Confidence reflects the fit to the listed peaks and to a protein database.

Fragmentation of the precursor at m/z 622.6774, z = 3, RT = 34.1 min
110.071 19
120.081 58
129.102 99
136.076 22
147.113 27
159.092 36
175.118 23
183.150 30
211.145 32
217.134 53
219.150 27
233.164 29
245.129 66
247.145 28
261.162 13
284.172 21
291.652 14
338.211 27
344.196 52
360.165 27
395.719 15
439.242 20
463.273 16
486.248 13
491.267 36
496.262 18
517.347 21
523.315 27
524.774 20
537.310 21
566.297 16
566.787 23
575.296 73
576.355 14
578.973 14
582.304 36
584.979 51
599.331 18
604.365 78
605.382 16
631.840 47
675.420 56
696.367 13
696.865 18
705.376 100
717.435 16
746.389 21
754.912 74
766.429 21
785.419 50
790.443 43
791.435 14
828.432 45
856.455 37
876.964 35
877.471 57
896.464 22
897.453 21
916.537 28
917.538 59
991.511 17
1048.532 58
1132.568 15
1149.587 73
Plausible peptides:
1. IPFVFITGNSDASTIKR [99%]
Monoisotopic mass: 1865.0047 Da; Intensity explained: 65%; Bonds covered: 13 of 16; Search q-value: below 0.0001; Protein: Response regulator receiver protein (Celly_3116, F0RDX8); Taxon: Cellulophaga lytica; Observed mass: 1865.010 Da
Identified fragments: 120.081 is Imm-F; 175.118 is y1; 183.150 is a2; 211.145 is b2; 217.134 is internal PF-CO; 219.150 is internal FV-CO; 233.164 is internal FI-CO; 245.129 is internal PF; 247.145 is internal FV; 261.162 is internal FI; 338.211 is y6²⁺; 344.196 is internal PFV; 395.719 is y7²⁺; 439.242 is y8²⁺; 491.267 is internal PFVF; 496.262 is y9²⁺; 517.347 is y4; 524.774 is y10²⁺; 566.297 is y11-H2O²⁺; 566.787 is y11-NH3²⁺; 575.296 is y11²⁺; 584.979 is y16³⁺; 631.840 is y12²⁺; 675.420 is y6; 696.367 is y13-H2O²⁺; 696.865 is y13-NH3²⁺; 705.376 is y13²⁺; 717.435 is b6; 746.389 is y14-NH3²⁺; 754.912 is y14²⁺; 790.443 is y7; 828.432 is y15²⁺; 876.964 is y16²⁺; 877.471 is y8; 991.511 is y9; 1048.532 is y10; 1132.568 is y11-NH3; 1149.587 is y11

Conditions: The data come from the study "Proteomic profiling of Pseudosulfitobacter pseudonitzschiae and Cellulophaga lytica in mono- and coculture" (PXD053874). Species listed for the study: Cellulophaga lytica and Pseudosulfitobacter pseudonitzschiae. Digest: trypsin. MS2 spectra: HCD, acquired on Orbitrap Exploris 480.